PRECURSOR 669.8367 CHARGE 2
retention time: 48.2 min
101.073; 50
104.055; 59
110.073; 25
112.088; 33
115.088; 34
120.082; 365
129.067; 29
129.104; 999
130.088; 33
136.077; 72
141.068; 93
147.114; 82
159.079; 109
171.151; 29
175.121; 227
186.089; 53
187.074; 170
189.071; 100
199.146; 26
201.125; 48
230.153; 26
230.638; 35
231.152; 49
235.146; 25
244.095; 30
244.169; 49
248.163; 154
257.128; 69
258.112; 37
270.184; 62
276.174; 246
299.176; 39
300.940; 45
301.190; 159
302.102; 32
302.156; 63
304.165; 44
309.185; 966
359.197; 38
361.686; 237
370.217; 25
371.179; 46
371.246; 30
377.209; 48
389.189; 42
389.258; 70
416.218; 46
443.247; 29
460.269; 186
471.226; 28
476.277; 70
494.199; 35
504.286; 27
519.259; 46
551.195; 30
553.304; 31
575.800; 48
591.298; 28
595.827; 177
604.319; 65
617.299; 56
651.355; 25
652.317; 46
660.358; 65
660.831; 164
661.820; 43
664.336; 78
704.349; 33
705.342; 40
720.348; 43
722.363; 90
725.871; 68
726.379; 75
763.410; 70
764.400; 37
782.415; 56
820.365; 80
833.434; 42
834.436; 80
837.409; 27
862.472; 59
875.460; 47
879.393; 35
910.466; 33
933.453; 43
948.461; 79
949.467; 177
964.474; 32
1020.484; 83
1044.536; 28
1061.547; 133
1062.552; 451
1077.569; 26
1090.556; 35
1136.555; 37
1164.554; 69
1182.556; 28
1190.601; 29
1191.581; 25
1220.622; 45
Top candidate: MGLSLDFDRER
Confidence in the match: 99%
Runners-up: nothing close
Modifications: none
Monoisotopic mass: 1337.6398 Da
Intensity explained: 27%
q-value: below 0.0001
Precursor neutral mass: 1337.659 Da
Residues the ladder does not order: L5-D6, F7-D8
Peak assignments: 104.055: imm. M, 112.088: imm. R-NH3, 120.082: imm. F, 175.121: y1, 189.071: b2, 302.156: b3, 304.165: y2, 361.686: y5++, 371.179: b4-H2O, 389.189: b4, 443.247: y3-NH3, 460.269: y3, 519.259: y8++, 575.800: y9++, 604.319: y10++, 617.299: b6, 660.831: precursor-H2O++, 704.349: y5-H2O, 705.342: y5-NH3, 722.363: y5, 820.365: y6-NH3, 879.393: b8, 933.453: y7-NH3, 1020.484: y8-NH3, 1136.555: a10, 1164.554: b10, 1190.601: y10-NH3
Looks chimeric with: FKLDLEDVETK/2 at m/z 668.86, with 147.114: y1, 248.163: y2, 276.174: b2, 377.209: y3, 389.258: b3, 476.277: y4, 504.286: b4, 720.348: y6, 833.434: y7, 948.461: y8, 1061.547: y9

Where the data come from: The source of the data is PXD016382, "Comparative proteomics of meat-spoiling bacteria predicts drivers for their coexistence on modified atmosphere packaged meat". The sample: material: bacterial cells; medium: meat simulation medium; time: exponential growth phase. The peptides come from proteins digested with trypsin. For these measurements the instrument was Q Exactive HF-X and fragmentation was done by HCD.